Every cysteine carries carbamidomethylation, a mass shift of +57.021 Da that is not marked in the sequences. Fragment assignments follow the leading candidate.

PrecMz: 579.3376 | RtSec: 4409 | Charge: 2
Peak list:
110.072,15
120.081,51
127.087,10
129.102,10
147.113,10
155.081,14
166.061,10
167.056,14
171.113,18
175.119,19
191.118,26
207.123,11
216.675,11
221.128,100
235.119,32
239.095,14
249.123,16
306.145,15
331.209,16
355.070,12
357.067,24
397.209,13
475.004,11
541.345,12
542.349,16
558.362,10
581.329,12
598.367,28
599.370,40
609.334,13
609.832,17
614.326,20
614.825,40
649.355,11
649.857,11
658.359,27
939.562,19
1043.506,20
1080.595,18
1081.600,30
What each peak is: {"y1": 147.113, "y6": 558.362, "y11": 939.562, "y1-H2O": 129.102, "a2": 191.118, "immonium F": 120.081}
Matches: {"AFGGPAVAIGGIK": "90%"}
Theoretical neutral mass: 1156.6604 Da; Precursor mass error: +0.2 ppm; Matched intensity: 15%; Bonds covered: 3 of 12; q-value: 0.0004; Organism: Phaffia rhodozyma

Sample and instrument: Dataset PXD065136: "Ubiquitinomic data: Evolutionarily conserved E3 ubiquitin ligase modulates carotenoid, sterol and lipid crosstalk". Taxon: Phaffia rhodozyma. Experimental condition: strain: CBS 6938; genotype: wild type; material: cells; time: 12 h culture; extract: K-ε-GG ubiquitin remnant peptide enrichment. Proteolytic enzyme: trypsin. Instrument: Q Exactive HF-X, HCD.